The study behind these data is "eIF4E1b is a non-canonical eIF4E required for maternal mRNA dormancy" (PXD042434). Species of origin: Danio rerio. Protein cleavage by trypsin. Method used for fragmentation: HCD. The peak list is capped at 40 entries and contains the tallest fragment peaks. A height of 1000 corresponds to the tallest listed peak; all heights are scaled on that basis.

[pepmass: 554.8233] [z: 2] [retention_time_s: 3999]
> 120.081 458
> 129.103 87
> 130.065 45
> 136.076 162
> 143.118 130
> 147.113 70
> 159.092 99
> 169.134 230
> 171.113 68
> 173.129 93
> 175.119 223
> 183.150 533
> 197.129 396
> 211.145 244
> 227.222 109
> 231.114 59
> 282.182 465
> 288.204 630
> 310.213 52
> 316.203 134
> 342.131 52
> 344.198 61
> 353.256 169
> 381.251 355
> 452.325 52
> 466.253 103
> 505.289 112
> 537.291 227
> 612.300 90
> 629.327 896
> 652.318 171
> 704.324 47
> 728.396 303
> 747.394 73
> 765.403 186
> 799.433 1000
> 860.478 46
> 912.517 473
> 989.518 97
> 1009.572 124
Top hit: VPIAVPEDLR 0.99
Modifications: none; Error: +2.9 ppm; Intensity explained: 73%; Bonds covered: 7 of 9; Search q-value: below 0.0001; Precursor neutral mass: 1107.632 Da; Order taken from the database: P6-D8
Annotated peaks: 143.118 internal AV-CO; 169.134 a2; 171.113 internal AV; 175.119 y1; 183.150 internal PI-CO; 197.129 b2; 211.145 internal PI; 282.182 internal PIA; 288.204 y2; 310.213 b3; 342.131 internal PED; 353.256 a4; 381.251 b4; 505.289 y9(2+); 612.300 y5-NH3; 629.327 y5; 728.396 y6; 799.433 y7; 912.517 y8; 1009.572 y9